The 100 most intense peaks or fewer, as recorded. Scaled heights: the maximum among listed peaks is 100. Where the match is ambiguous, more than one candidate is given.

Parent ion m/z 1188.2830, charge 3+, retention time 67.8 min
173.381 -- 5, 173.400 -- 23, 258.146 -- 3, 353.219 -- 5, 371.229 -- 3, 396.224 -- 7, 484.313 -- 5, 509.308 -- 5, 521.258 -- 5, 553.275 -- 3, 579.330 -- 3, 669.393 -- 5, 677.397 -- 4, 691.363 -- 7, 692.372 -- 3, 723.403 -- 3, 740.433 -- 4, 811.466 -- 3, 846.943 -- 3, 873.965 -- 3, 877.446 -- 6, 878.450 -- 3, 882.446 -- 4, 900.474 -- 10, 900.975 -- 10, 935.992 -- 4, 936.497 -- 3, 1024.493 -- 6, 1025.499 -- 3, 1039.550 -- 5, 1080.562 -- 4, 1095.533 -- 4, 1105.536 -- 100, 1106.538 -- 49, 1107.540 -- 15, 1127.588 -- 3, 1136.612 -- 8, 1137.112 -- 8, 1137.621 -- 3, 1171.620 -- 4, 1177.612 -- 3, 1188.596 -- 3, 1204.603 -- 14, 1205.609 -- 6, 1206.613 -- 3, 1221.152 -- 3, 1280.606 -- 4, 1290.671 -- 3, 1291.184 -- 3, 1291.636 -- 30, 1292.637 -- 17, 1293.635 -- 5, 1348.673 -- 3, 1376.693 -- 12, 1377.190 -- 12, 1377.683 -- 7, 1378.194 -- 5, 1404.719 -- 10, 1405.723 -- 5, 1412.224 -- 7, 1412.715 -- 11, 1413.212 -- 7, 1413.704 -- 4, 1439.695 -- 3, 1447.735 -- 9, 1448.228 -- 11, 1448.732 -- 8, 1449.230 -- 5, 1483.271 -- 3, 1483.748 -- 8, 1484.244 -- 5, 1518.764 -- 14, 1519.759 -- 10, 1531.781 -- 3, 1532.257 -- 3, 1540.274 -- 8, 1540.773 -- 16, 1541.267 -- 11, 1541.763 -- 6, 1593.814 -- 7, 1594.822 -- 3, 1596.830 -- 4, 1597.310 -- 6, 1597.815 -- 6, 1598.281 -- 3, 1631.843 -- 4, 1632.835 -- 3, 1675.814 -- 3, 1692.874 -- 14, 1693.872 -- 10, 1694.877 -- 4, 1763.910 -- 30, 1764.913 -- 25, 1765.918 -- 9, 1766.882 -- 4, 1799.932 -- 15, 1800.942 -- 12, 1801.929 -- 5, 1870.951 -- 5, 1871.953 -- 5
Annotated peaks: 258.146 b3, 353.219 b4-H2O, 371.229 b4, 396.224 internal-PALN, 484.313 b5, 509.308 internal-PALNL, 521.258 y5, 553.275 y10++, 669.393 b7, 691.363 y7, 692.372 y7 isotope, 723.403 b8-NH3, 740.433 b8, 811.466 b9, 846.943 b18++, 877.446 y8, 878.450 y8 isotope, 900.474 y17++, 900.975 y17++ isotope, 935.992 y18++, 936.497 y18++ isotope, 1105.536 y10, 1106.538 y10 isotope, 1107.540 y10 2nd isotope, 1136.612 b24++, 1137.112 b24++ isotope, 1137.621 b24++ 2nd isotope, 1171.620 b25-NH3++, 1204.603 y11, 1205.609 y11 isotope, 1206.613 y11 2nd isotope, 1290.671 y25++, 1291.636 y12, 1292.637 y12 isotope, 1293.635 y12 2nd isotope, 1376.693 y27++, 1377.190 y27++ isotope, 1377.683 y27++ 2nd isotope, 1378.194 y27++ 3rd isotope, 1404.719 y13, 1405.723 y13 isotope, 1412.224 y28++, 1412.715 y28++ isotope, 1413.212 y28++ 2nd isotope, 1413.704 y28++ 3rd isotope, 1447.735 y29++, 1448.228 y29++ isotope, 1448.732 y29++ 2nd isotope, 1449.230 y29++ 3rd isotope, 1518.764 y14, 1519.759 y14 isotope, 1540.274 y31++, 1540.773 y31++ isotope, 1541.267 y31++ 2nd isotope, 1541.763 y31++ 3rd isotope, 1593.814 b17, 1594.822 b17 isotope, 1596.830 y32++, 1631.843 y15, 1632.835 y15 isotope, 1692.874 b18, 1693.872 b18 isotope, 1694.877 b18 2nd isotope, 1763.910 b19, 1764.913 b19 isotope, 1765.918 b19 2nd isotope, 1799.932 y17, 1800.942 y17 isotope
ID: AVSLLNAAAGN[+0.9840]GIAHTMVAPALNLSVPMWGLSGTEK
Probability: 90%
PTMs: deamidation on N11; Elemental formula: C157H256N42O48S2; Share of listed intensity explained: 82%; Backbone bonds with an ion: 19 of 35; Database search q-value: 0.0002; Species: Ferrimicrobium acidiphilum; Precursor neutral mass: 3561.827 Da; Order not shown by the fragments: A1-S3, N6-A7, G10-N11, G12-M17, P20-A21, P27-M28, G30-L31, S32-K36

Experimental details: Taxonomy: Ferrimicrobium acidiphilum DSM 19497. The protein sample was treated with trypsin for digestion. Acquired on Orbitrap Fusion with HCD.